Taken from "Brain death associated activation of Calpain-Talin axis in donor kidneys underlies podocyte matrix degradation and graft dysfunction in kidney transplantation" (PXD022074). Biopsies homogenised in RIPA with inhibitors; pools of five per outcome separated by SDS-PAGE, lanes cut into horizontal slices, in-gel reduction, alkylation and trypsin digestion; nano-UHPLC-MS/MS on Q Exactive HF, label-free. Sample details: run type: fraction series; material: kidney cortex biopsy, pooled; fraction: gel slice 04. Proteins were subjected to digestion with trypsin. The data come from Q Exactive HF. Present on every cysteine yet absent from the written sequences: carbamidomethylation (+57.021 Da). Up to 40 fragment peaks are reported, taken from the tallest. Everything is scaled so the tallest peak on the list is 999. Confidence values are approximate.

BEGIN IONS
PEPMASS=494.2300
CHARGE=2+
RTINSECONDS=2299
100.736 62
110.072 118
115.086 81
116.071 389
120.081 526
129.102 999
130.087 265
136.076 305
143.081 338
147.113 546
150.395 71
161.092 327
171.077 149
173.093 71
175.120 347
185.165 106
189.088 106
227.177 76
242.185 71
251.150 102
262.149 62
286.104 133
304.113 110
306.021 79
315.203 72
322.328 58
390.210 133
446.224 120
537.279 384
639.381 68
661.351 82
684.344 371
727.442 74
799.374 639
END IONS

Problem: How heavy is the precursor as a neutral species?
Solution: By the relation M = (m/z − 1.00728) × 2, M is 986.445 Da.

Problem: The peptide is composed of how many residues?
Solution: Residues: 8.

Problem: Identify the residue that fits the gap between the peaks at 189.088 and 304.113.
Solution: With a residue mass of 115.027, aspartate (D) matches the gap of 115.025.

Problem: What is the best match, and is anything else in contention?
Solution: STDFFQSR, probability 0.99

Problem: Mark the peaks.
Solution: 120.081: imm F, 161.092: a2+, 171.077: b2-H2O+, 175.120: y1+, 189.088: b2+, 262.149: y2+, 286.104: b3-H2O+, 304.113: b3+, 390.210: y3+, 537.279: y4+, 684.344: y5+, 799.374: y6+

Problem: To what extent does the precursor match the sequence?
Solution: Against the calculated m/z of 494.2302, the error is -0.3 ppm.

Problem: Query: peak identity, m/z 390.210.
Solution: m/z 390.210 is labelled y3+, which refers to the last 3 residues (QSR), charge 1+.